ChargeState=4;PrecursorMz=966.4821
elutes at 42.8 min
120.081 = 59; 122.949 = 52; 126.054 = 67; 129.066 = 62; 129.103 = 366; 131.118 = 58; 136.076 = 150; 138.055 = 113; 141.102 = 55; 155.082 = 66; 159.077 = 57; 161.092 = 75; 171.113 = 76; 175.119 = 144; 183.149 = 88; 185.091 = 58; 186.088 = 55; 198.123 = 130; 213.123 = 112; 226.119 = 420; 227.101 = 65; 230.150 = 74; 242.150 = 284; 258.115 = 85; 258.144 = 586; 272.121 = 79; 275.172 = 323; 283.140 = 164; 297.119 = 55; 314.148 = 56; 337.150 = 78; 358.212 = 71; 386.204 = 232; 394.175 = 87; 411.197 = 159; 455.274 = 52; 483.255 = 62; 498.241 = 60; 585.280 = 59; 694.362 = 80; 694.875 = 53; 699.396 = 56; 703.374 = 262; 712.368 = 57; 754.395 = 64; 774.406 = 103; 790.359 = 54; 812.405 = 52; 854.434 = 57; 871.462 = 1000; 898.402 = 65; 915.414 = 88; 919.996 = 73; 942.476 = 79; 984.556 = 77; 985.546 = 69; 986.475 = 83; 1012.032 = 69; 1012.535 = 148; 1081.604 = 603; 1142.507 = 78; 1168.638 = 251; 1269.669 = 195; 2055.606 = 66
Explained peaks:
y1 +R	175.119
y7	703.374
y8 +A	774.406
y9 +P	871.462
y10 +L	984.556
y11 +P	1081.604
y12 +S	1168.638
y13 +T	1269.669
y14^2 +K	699.396
y19^2	919.996
y21^2 +PS	1012.032
b3 +SGL	258.144
b4 +Q	386.204
b5 +P	483.255
y9-17	854.434
a3	230.150
int AS	159.077
int GL	171.113
int SP	185.091
int QG	186.088
int QP-28	198.123
int QP	226.119
int LQ	242.150
int PQG	283.140
int QGQ	314.148
int QPQG	411.197
y21^2+i	1012.535
Top hit: SGLQPQGQSTSTQAASSHSPSPSLSGKTSPLPAPTSTAAR (confidence 0.90)
Mods: none | Chemical formula: C160H264N50O61 | Calculated monoisotopic mass: 3861.9093 Da | Precursor error: -2.6 ppm | Bond coverage: 14 of 39 | Measured neutral mass: 3861.899 Da

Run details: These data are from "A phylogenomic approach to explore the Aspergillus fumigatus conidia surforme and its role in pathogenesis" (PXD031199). The sample: material: conidial surface peptides (trypsin shaving); medium: potato dextrose agar. The peptides come from proteins digested with trypsin. The instrument used was Q Exactive HF.